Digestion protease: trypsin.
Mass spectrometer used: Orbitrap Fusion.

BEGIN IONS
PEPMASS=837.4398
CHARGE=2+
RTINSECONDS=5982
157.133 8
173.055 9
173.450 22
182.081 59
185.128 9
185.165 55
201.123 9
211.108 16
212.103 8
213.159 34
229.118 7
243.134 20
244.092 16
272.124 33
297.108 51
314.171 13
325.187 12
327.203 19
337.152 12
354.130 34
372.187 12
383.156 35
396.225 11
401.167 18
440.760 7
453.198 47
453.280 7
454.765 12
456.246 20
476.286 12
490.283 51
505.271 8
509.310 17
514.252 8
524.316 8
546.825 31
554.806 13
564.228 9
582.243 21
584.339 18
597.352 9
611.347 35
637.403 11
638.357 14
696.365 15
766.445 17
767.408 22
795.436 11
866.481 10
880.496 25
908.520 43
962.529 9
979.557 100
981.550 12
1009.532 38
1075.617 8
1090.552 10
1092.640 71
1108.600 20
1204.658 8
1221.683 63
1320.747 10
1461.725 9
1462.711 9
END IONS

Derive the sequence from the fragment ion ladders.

Neutral precursor mass: 1672.865 Da, from m/z 837.4398 at charge 2+.

From the C-terminus, the y series, with water plus one proton (19.018) as its origin:
y1 182.081: +163.063 = Y
y2 297.108: +115.027 = D
y3 354.130: +57.022 = G
y4 453.198: +99.068 = V
y5 582.243: +129.045 = E
y? 1461.725: +879.482 = a stretch of undetermined residues
MH+ exceeds the last y ion by 212.15, corresponding to maybe L/I + V; order not shown

The b-ion series, read from the N-terminus, with a start of 1.007 (one proton):
b2 213.159: +212.152 = maybe L/I + V; order not shown
b3 327.203: +114.044 = N
b4 456.246: +129.043 = E
b5 584.339: +128.093 = K
b7 795.436: +211.097 = maybe N + P; order not shown
b8 908.520: +113.084 = L/I
b9 979.557: +71.037 = A
b10 1092.640: +113.083 = L/I
b11 1221.683: +129.043 = E
b12 1320.747: +99.064 = V
Subtracting water and the last b ion from MH+: 335.11 = a stretch of undetermined residues

What the steps support is [gap 212.152]NEK[gap 211.097]LALEVGDY; they leave the rest open. Each L may be isoleucine.

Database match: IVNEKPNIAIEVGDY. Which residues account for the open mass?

Gap 212.152 -> IV (212.152)
Gap 211.097 -> PN (211.096)
The peptide's calculated mass is 1672.867 Da.

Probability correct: 99%
Ions assigned:
- y1, 182.08
- y2, 297.11
- y3, 354.13
- y4, 453.20
- y5, 582.24
- y13, 1461.73
- b2, 213.16
- b3, 327.20
- b4, 456.25
- b5, 584.34
- b7, 795.44
- b8, 908.52
- b8 2+, 454.77
- b9, 979.56
- b9 2+, 490.28
- b10, 1092.64
- b10 2+, 546.83
- b11, 1221.68
- b11 2+, 611.35
- b12, 1320.75
- y5-H2O, 564.23
- b9-NH3, 962.53
- b10-NH3, 1075.62
- b11-NH3, 1204.66
- a2, 185.17
- internal IA-CO, 157.13
- internal GD, 173.06
- internal IA, 185.13
- internal EV-CO, 201.12
- internal EV-H2O, 211.11
- internal PN, 212.10
- internal EV, 229.12
- internal IE, 243.13
- internal NE, 244.09
- internal VGD, 272.12
- internal AIE, 314.17
- internal PNI, 325.19
- internal NEK, 372.19
- internal PNIA, 396.23
- internal EVGD, 401.17
- internal KPNI, 453.28
- internal PNIAI, 509.31